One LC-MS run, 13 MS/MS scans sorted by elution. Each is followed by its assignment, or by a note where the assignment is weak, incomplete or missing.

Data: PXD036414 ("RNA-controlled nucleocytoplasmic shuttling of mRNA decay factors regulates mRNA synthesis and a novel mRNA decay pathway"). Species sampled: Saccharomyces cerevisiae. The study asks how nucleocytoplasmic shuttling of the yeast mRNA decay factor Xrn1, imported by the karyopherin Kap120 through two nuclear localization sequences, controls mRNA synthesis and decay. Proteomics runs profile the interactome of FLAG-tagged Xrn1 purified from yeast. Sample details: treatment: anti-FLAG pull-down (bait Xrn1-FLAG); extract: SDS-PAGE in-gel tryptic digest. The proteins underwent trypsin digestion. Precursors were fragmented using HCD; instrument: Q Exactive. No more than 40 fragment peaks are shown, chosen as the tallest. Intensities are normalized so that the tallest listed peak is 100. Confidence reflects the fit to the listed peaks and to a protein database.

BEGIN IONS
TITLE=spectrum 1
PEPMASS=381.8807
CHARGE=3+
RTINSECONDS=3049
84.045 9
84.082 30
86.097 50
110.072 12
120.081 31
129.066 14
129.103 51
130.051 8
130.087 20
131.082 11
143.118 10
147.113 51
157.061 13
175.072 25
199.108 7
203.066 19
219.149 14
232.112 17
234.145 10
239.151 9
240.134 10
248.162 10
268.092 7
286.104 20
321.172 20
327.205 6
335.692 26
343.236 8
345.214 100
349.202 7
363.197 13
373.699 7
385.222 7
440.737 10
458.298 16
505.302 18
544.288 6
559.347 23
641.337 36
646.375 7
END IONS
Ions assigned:
- y5, 544.288
- y6, 641.337
- y6++, 321.172
- y7++, 385.222
- b6++, 349.202
- y8-NH3++, 440.737
- a2, 219.149
- immonium Q-NH3, 84.045
- immonium K-NH3, 84.082
- immonium F, 120.081
Best hit: VFQKPPQGSR
Certainty: 0.90
Chemical formula: C51H82N16O14 | Cleavages seen: 4 of 9 | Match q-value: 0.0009 | Protein's organism: Saccharomyces cerevisiae | Observed mass: 1142.620 Da | Order not shown by the fragments: V1-Q3, Q7-R10

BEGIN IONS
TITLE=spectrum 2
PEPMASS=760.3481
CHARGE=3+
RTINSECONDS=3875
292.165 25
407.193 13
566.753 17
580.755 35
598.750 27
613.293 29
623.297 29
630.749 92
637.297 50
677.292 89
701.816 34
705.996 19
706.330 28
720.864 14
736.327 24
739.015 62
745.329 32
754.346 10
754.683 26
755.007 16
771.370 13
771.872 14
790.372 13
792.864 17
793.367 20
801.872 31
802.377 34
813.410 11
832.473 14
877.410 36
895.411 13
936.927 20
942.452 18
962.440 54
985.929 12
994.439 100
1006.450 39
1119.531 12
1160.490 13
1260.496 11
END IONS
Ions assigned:
- y5, 677.292
- y6, 790.372
- y7, 877.410
- y8, 1006.450
- y9, 1119.531
- y12++, 771.370
- y15++, 936.927
- y16++, 994.439
- y17+++, 705.996
- b2, 292.165
- b3, 407.193
- b9, 1160.490
- b9++, 580.755
- b10++, 637.297
- b11++, 701.816
- b12++, 745.329
- b13++, 801.872
- y5-CH4SO, 613.293
- y7-CH4SO, 813.410
- y8-CH4SO, 942.452
- y16-CH4SO++, 962.440
- y16-NH3++, 985.929
- b12-H2O++, 736.327
- b13-H2O++, 792.864
- b13-NH3++, 793.367
- parent-CH4SO+++, 739.015
- parent-H2O+++, 754.346
- parent-NH3+++, 754.683
- y17+++ isotope, 706.330
- y12++ isotope, 771.872
- b13++ isotope, 802.377
Best hit: YKDESDREHLESLPEM(+15.99)ER
Certainty: 0.90
Chemical formula: C94H147N27O37S | Cleavages seen: 9 of 17 | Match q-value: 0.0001 | Protein's organism: Saccharomyces cerevisiae | Observed mass: 2278.022 Da | Order not shown by the fragments: E4-D6, R7-H9, P14-R18

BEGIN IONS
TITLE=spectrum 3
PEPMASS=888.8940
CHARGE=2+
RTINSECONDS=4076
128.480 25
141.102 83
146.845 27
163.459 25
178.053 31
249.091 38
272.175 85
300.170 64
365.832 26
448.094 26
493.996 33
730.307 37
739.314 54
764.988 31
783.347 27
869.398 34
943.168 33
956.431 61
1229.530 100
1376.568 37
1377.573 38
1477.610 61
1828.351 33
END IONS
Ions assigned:
- y7, 869.398
- y8, 956.431
- y11, 1229.530
- y12, 1376.568
- y13, 1477.610
- y13++, 739.314
- b2, 300.170
- y13-H2O++, 730.307
- a2, 272.175
- internal TM(+15.99), 249.091
- y12 isotope, 1377.573
Best hit: IWTM(+15.99)GTDSSTEQNYK
Certainty: 0.90
Chemical formula: C75H113N19O29S | Cleavages seen: 5 of 14 | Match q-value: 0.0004 | Protein's organism: Saccharomyces cerevisiae | Observed mass: 1775.773 Da | Order not shown by the fragments: I1-W2, G5-D7, S9-K15

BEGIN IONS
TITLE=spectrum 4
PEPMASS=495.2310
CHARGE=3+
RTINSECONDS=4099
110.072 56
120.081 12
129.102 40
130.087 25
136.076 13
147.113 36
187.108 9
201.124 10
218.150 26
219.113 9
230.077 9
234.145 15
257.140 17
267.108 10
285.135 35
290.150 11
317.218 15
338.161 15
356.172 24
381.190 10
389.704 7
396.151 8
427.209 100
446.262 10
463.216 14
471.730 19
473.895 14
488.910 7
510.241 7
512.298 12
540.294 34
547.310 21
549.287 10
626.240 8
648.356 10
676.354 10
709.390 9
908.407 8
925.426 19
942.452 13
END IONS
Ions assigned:
- y1, 147.113
- y1-H2O, 129.102
- y1-NH3, 130.087
- parent-CH4SO+++, 473.895
- immonium F, 120.081
Best hit: M(+15.99)IDIKDNDDFNK
Certainty: 0.60
Observed mass: 1482.671 Da

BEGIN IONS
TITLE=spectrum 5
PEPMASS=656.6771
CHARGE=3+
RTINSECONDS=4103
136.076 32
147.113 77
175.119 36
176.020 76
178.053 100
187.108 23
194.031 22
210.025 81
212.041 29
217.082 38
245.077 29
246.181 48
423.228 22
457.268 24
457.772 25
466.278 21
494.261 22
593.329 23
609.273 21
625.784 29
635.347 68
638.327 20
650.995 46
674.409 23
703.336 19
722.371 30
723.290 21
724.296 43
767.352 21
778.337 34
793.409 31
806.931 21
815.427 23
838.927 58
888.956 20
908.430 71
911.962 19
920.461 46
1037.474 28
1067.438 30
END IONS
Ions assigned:
- y1, 147.113
- y2, 246.181
- y6, 674.409
- y8++, 466.278
- y15++, 838.927
- y16++, 920.461
- b9, 1037.474
- y8-H2O++, 457.268
- y15-CH4SO++, 806.931
- parent-CH4SO+++, 635.347
- parent-NH3+++, 650.995
- immonium Y, 136.076
- y8-H2O++ isotope, 457.772
Best hit: KYGLNQM(+15.99)ADEKESLVVK
Certainty: 0.90
Chemical formula: C85H142N22O29S | Cleavages seen: 6 of 16 | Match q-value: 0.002 | Protein's organism: Saccharomyces cerevisiae | Observed mass: 1967.009 Da | Order not shown by the fragments: G3-D9, E10-K11, E12-V15

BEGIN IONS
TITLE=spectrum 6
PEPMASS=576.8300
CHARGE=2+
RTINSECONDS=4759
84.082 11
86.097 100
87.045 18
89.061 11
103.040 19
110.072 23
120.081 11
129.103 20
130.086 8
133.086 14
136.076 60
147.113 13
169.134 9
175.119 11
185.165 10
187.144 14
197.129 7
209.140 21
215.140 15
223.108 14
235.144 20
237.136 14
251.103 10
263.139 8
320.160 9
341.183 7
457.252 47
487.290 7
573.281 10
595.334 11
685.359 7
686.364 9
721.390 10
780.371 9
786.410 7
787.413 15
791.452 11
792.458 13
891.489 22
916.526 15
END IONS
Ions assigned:
- y1, 147.113
- y8, 916.526
- b2, 237.136
- b7, 780.371
- y1-H2O, 129.103
- y1-NH3, 130.086
- a2, 209.140
- immonium K-NH3, 84.082
- immonium L/I, 86.097
- immonium H, 110.072
- immonium F, 120.081
Best hit: HVFNAPNILK
Certainty: 0.90
Chemical formula: C54H85N15O13 | Cleavages seen: 3 of 9 | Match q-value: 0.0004 | Protein's organism: Saccharomyces cerevisiae | Observed mass: 1151.645 Da | Order not shown by the fragments: H1-V2, F3-N7

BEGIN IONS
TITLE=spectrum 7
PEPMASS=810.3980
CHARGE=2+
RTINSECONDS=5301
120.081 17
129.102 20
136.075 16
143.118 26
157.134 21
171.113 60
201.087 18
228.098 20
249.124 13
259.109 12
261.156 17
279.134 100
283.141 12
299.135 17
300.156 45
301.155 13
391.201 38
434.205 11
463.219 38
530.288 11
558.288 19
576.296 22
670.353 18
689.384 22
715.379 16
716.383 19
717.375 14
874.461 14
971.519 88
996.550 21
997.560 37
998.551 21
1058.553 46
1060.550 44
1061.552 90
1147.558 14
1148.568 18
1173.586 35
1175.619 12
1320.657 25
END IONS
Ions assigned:
- y2, 261.156
- y4, 463.219
- y5, 576.296
- y6, 689.384
- y8, 874.461
- y9, 971.519
- y10, 1058.553
- y11, 1173.586
- y12, 1320.657
- b2, 171.113
- b3, 300.156
- y1-H2O, 129.102
- y5-H2O, 558.288
- a2, 143.118
- internal AE, 201.087
- internal PGQ, 283.141
- immonium F, 120.081
Best hit: VAEFDSPGQLLSDNK
Certainty: 0.99
Chemical formula: C70H110N18O26 | Cleavages seen: 10 of 14 | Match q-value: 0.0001 | Protein's organism: Saccharomyces cerevisiae | Observed mass: 1618.781 Da | Order not shown by the fragments: V1-A2, G8-Q9, S12-D13, N14-K15

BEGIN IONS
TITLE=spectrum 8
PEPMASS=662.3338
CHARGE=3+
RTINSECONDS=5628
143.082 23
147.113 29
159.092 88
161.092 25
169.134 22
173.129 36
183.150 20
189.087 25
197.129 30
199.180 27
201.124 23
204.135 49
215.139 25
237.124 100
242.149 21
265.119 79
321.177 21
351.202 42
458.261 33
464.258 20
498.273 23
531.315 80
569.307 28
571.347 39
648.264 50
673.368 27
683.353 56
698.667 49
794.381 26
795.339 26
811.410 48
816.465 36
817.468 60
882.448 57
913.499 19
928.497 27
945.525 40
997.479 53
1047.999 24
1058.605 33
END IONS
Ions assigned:
- y1, 147.113
- y2, 204.135
- y3, 351.202
- y4, 498.273
- y5, 569.307
- y6, 683.353
- y7, 811.410
- y8, 882.448
- y9, 997.479
- b4, 458.261
- b5, 571.347
- y7-NH3, 794.381
- b6-NH3++, 321.177
- immonium W, 159.092
Best hit: SKEIISSGWDAQNAFFGK
Certainty: 0.99
Chemical formula: C90H133N23O28 | Cleavages seen: 11 of 17 | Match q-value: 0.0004 | Protein's organism: Saccharomyces cerevisiae | Observed mass: 1983.980 Da | Order not shown by the fragments: S1-I4, S6-W9

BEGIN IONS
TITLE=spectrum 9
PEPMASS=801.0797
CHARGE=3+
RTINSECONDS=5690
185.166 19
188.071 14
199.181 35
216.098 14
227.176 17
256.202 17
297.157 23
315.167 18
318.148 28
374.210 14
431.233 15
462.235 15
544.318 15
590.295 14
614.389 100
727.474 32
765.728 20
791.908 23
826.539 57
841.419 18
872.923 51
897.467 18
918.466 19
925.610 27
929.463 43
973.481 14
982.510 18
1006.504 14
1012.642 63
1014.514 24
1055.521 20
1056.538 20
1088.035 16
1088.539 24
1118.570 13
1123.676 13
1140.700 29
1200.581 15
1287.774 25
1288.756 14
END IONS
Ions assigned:
- y8, 918.466
- y9, 1055.521
- y16++, 872.923
- y17++, 929.463
- y19++, 1014.514
- y20++, 1088.035
- b2, 227.176
- b3, 374.210
- b4, 431.233
- b5, 544.318
- y17-CH4SO++, 897.467
- y19-CH4SO++, 982.510
- a2, 199.181
- internal IM(+15.99)G, 318.148
- y20++ isotope, 1088.539
Best hit: IIM(+15.99)GLLGM(+15.99)SVGELHGSLTQEQR
Certainty: 0.90
Chemical formula: C101H173N29O34S2 | Cleavages seen: 7 of 21 | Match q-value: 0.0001 | Protein's organism: Saccharomyces cerevisiae | Observed mass: 2400.217 Da | Order not shown by the fragments: G7-L13, G15-R22

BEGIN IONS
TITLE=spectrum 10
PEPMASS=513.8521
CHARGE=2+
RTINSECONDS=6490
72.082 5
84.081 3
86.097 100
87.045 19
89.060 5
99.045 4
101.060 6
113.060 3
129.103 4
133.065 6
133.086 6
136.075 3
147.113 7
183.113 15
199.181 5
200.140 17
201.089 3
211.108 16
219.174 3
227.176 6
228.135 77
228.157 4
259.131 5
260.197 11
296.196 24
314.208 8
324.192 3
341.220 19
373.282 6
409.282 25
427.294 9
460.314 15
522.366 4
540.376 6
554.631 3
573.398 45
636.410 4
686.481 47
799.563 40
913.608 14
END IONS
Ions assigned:
- y1, 147.113
- y2, 260.197
- y3, 373.282
- y4, 460.314
- y5, 573.398
- y6, 686.481
- y7, 799.563
- y8, 913.608
- b2, 228.135
- b3, 341.220
- y1-H2O, 129.103
- b2-NH3, 211.108
- b3-NH3, 324.192
- b6-H2O, 636.410
- a2, 200.140
- internal II-CO, 199.181
- internal II, 227.176
- internal ILS-H2O, 296.196
- internal ILS, 314.208
- internal IILS, 427.294
- immonium K-NH3, 84.081
- immonium L/I, 86.097
Best hit: LNIILSLLK
Certainty: 0.99
Chemical formula: C49H91N11O12 | Cleavages seen: 8 of 8 | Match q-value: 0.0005 | Protein's organism: Saccharomyces cerevisiae | Observed mass: 1025.690 Da | Order not shown by the fragments: none

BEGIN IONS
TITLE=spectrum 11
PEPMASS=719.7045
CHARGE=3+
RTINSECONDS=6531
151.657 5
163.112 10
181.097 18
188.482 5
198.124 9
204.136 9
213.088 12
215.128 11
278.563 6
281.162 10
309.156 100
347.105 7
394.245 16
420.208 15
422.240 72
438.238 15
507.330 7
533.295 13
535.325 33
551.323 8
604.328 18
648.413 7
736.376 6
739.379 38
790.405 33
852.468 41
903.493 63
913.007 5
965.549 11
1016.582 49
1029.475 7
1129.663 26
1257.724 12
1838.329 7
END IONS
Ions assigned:
- y2, 204.136
- y4, 438.238
- y5, 551.323
- y7, 739.379
- y8, 852.468
- y9, 965.549
- b9, 1029.475
Best hit: TNESLQELNYILGMLYAGK
Certainty: 0.90
Chemical formula: C96H153N23O31S | Cleavages seen: 7 of 18 | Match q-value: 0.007 | Protein's organism: Saccharomyces cerevisiae | Observed mass: 2156.092 Da | Order not shown by the fragments: T1-N9, G13-M14, Y16-A17, G18-K19

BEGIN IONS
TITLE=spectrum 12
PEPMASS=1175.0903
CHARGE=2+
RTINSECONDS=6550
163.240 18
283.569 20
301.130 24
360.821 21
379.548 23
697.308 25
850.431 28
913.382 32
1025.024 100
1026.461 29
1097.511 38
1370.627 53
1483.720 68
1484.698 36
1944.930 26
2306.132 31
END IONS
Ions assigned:
- y6, 697.308
- y8, 913.382
- y9, 1026.461
- y10, 1097.511
- y12, 1370.627
- y13, 1483.720
- y19++, 1025.024
- b2, 301.130
Best hit: WNPLGNAILC(+57.02)LAITDFDSSNK
Certainty: 0.90
Chemical formula: C104H161N27O33S | Cleavages seen: 7 of 20 | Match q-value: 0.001 | Protein's organism: Saccharomyces cerevisiae | Observed mass: 2348.166 Da | Order not shown by the fragments: W1-N2, P3-I8, C10-L11, T14-D15, F16-K21

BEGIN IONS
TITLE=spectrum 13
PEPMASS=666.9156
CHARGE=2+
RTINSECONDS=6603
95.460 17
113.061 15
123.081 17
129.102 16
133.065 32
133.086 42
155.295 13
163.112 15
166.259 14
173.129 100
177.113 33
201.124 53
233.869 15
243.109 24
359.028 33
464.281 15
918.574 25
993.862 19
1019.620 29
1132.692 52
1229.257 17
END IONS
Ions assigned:
- y4, 464.281
- y8, 918.574
- y9, 1019.620
- y10, 1132.692
- b2, 201.124
- y1-H2O, 129.102
- a2, 173.129
Best hit: TVLTDLILGFLK
Certainty: 0.90
Chemical formula: C64H109N13O17 | Cleavages seen: 4 of 11 | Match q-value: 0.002 | Protein's organism: Saccharomyces cerevisiae | Observed mass: 1331.817 Da | Order not shown by the fragments: T1-V2, D5-L8, G9-K12